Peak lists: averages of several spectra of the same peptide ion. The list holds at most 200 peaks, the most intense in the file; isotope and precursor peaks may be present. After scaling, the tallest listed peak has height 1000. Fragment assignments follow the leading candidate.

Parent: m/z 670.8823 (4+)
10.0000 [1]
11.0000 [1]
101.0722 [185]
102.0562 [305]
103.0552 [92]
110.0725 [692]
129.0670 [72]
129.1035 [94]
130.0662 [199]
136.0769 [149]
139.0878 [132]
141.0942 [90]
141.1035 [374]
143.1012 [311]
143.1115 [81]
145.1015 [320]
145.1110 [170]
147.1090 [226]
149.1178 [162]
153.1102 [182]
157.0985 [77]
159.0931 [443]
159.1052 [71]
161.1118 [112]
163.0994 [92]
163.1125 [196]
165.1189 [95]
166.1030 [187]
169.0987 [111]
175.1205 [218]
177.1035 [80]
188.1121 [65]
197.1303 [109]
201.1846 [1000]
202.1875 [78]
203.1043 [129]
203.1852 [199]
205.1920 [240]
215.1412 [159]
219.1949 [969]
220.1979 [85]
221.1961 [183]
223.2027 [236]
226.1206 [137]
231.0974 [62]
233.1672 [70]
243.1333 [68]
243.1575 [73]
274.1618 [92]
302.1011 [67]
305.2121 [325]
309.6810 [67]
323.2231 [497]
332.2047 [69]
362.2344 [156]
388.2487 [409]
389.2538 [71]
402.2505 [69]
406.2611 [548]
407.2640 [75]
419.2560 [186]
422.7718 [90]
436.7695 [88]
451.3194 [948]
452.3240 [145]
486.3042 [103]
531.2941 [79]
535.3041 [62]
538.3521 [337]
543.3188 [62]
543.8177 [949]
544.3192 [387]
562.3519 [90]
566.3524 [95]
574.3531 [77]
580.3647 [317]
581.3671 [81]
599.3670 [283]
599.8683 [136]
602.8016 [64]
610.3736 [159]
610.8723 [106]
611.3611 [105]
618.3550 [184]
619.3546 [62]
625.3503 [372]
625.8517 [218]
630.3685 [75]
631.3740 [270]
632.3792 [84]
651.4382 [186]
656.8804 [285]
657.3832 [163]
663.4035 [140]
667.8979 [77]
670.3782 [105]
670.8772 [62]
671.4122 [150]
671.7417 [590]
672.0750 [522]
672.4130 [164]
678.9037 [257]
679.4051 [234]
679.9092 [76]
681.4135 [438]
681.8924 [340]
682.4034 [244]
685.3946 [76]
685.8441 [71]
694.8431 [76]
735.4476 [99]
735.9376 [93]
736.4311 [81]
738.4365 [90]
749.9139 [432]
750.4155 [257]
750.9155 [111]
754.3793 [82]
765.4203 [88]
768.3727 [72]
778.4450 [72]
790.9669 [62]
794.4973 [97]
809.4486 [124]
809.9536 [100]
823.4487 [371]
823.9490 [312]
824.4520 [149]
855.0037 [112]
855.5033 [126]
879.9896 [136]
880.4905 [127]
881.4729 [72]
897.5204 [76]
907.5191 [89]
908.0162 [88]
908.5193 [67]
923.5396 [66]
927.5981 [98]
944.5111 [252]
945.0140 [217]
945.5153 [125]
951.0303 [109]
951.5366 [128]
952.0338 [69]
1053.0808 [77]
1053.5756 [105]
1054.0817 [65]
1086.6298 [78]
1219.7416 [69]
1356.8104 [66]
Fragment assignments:
101.0722  imm. Q
102.0562  imm. E
305.2121  whole tag
332.2047  y3-H2O++
419.2560  b1
451.3194  y1
452.3240  y1 isotope
562.3519  y2-H2O
580.3647  y2
581.3671  y2 isotope
599.3670  b5++
599.8683  b5++ isotope
618.3550  b3
619.3546  b3 isotope
656.8804  y8++
657.3832  y8++ isotope
663.4035  y3-H2O
670.8772  p++++
681.4135  y3
685.3946  y9++
765.4203  b4
794.4973  y4
923.5396  y5
Ranked matches: {"(itraq8)-NQAFK(itraq8)NGEFIEITEK(itraq8)": "99%"}
PTMs: an iTRAQ 8-plex tag on the N-terminus, an iTRAQ 8-plex tag on K5 and an iTRAQ 8-plex tag on K15
Formula: C100[13C]21H194N29[15N]3O35
Matched intensity: 17%
Bond coverage: 11 of 14

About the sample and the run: Derived from Escherichia coli. Fragmentation method: HCD.